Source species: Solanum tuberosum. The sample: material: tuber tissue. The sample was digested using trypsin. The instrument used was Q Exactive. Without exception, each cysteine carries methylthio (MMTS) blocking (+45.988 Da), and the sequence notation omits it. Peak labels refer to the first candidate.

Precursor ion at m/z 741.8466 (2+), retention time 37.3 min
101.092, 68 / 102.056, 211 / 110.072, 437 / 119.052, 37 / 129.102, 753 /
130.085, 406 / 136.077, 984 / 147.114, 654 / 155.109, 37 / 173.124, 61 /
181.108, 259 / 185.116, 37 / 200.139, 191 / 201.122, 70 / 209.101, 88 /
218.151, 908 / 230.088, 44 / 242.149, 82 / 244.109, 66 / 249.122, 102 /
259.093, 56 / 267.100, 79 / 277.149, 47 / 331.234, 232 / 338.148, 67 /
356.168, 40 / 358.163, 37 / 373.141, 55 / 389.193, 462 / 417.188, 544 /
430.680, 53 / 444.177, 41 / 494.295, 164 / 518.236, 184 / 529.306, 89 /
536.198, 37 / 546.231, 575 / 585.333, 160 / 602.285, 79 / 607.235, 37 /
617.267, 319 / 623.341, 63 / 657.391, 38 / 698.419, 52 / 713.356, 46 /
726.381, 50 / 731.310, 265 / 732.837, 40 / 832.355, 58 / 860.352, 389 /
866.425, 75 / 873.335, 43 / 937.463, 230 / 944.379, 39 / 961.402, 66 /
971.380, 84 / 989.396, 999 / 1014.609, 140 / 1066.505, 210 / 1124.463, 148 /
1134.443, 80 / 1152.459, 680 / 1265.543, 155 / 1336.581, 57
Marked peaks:
147.114 → y1 +K
218.151 → y2 +A
331.234 → y3 +I
494.295 → y4 +Y
623.341 → y5 +E
866.425 → y7 +NE
937.463 → y8 +A
1066.505 → y9 +E
602.285 → y10^2 +H
417.188 → b4
546.231 → b5 +E
617.267 → b6 +A
731.310 → b7 +N
860.352 → b8 +E
430.680 → b8^2
989.396 → b9 +E
1152.459 → b10 +Y
1265.543 → b11 +I
1336.581 → b12 +A
129.102 → y1-H2O
130.085 → y1-NH3
200.139 → y2-H2O
201.122 → y2-NH3
971.380 → b9-H2O
1134.443 → b10-H2O
389.193 → a4
518.236 → a5
832.355 → a8
961.402 → a9
1124.463 → a10
732.837 → parent-H2O^2
259.093 → internal EE
338.148 → internal AHE
536.198 → internal NEEY
102.056 → Imm-E
110.072 → Imm-H
136.077 → Imm-Y
Plausible peptides: {"(pyro)-QPAHEANEEYIAK": "firm"}
Modifications: cyclisation to pyroglutamate on the N-terminus | Precursor mass error: -0.0 ppm | Bonds covered: 10 of 12 | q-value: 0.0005 | Residues the ladder does not order: Q1-A3